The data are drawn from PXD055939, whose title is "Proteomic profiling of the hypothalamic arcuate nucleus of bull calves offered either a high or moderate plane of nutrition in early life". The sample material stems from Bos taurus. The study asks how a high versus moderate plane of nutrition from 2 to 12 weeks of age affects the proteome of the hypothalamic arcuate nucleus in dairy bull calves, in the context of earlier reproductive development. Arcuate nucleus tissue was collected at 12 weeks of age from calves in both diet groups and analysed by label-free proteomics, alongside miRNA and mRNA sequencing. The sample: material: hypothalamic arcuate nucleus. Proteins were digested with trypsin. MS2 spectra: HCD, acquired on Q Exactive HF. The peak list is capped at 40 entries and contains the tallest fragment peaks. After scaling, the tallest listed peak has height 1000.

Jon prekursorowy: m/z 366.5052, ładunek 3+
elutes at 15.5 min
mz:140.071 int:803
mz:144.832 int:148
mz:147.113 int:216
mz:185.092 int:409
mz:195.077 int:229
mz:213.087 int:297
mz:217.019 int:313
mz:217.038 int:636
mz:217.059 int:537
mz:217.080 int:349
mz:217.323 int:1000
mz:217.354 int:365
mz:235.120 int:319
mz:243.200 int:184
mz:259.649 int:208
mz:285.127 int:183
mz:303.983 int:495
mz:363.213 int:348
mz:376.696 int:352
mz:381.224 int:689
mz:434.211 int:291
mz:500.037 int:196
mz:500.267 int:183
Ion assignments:
147.11,y1
381.22,y3
259.65,y4++
376.70,y6++
434.21,y7++
363.21,y3-H2O
213.09,b2-H2O
Top candidate: ETDSFHPHK
Conf.: firm
PTMs: none
Chemical formula: C48H68N14O16
Explained intensity: 27%
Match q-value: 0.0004
From protein: Nidogen-1 (NID1, A6QNS6)
Precursor neutral mass: 1096.494 Da
Order not shown by the fragments: E1-T2, S4-F5, P7-H8